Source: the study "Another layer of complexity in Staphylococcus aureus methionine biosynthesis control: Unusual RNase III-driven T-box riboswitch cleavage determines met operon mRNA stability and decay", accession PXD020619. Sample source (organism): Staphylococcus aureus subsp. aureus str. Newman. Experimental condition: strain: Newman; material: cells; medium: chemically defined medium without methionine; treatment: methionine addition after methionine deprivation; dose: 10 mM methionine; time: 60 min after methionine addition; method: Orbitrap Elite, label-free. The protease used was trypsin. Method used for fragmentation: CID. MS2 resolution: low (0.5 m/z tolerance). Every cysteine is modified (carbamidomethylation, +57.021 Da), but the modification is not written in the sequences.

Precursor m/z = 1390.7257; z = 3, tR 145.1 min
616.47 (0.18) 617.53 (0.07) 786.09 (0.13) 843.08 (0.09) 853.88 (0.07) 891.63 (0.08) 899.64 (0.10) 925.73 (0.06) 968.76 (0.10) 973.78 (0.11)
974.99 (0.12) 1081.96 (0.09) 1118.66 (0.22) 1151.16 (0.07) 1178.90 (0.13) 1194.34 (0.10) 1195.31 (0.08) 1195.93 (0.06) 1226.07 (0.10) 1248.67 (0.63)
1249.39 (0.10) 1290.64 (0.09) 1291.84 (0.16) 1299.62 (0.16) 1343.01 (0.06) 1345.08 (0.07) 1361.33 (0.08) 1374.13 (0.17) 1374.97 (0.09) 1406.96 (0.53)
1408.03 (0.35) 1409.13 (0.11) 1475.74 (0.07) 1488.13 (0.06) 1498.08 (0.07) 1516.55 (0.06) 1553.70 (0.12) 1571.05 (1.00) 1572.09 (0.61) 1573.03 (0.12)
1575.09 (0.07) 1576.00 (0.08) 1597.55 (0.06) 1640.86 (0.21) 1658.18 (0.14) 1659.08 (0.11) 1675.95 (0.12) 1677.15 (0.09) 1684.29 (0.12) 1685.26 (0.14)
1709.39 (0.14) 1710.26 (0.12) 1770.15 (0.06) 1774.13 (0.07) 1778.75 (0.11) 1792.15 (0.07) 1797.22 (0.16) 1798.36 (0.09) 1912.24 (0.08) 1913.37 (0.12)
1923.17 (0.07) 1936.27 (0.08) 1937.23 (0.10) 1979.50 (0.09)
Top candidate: NVLGLEGAHSAELDPATPYPIIDLLPEQKDIEDLGGTLR
Confidence in the match: good, 90%
Modified residues: none | Elemental formula: C185H297N47O62 | Theoretical neutral mass: 4169.1532 Da | Species: Staphylococcus aureus | Order not shown by the fragments: N1-V2, L3-H9, S10-E12, P15-A16, P18-Y19, P20-I22, P26-E27, Q28-D30, I31-D33, L34-R39
Peak labels: 616.47 y6 | 617.53 y6 M+1 | 786.09 y14²⁺ | 891.63 b9 | 968.76 b19²⁺ | 973.78 y9 | 1178.90 b12 | 1248.67 y22²⁺ | 1291.84 b13 | 1345.08 y12 | 1374.13 y25-H2O²⁺ | 1406.96 b14 | 1408.03 b14 M+1 | 1488.13 y27-H2O²⁺ | 1571.05 y14 | 1572.09 y14 M+1 | 1575.09 b16 | 1576.00 b16 M+1 | 1658.18 b17-H2O | 1659.08 b17-H2O M+1 | 1675.95 b17 | 1677.15 b17 M+1 | 1684.29 y15 | 1685.26 y15 M+1 | 1797.22 y16 | 1798.36 y16 M+1 | 1912.24 y17 | 1913.37 y17 M+1 | 1936.27 b19 | 1937.23 b19 M+1 | 1979.50 y37²⁺